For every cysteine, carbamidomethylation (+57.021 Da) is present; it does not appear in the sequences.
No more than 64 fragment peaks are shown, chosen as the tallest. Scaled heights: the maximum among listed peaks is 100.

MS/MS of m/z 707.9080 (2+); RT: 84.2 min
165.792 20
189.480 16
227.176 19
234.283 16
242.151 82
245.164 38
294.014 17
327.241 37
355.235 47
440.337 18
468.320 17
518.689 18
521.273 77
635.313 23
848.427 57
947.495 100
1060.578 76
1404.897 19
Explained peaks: 227.18 is internal LI | 242.15 is b3 | 327.24 is a4 | 355.24 is b4 | 468.32 is b5 | 521.27 is y4 | 635.31 is y5 | 848.43 is y7 | 947.50 is y8 | 1060.58 is y9
Sequence: AGLILVNVNPNYK - 99%
Elemental formula: C65H107N17O18 | Theoretical neutral mass: 1413.7980 Da | Precursor error: +2.4 ppm | Share of listed intensity explained: 77% | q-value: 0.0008 | Protein: Medium-chain acyl-CoA ligase ACSF2, mitochondrial (BV898_15908, A0A9X6RL08) | Position in protein: 7-19 | Neutral mass: 1413.801 Da | Residues the ladder does not order: A1-L3, N7-V8, P10-K13

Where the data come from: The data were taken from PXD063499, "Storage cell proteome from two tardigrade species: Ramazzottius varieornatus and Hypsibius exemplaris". Species in the dataset: Ramazzottius varieornatus and Hypsibius exemplaris. Sample conditions: material: storage cells; treatment: starved 48 h. The digestion used trypsin. Data were collected with HCD fragmentation on Orbitrap Exploris 480.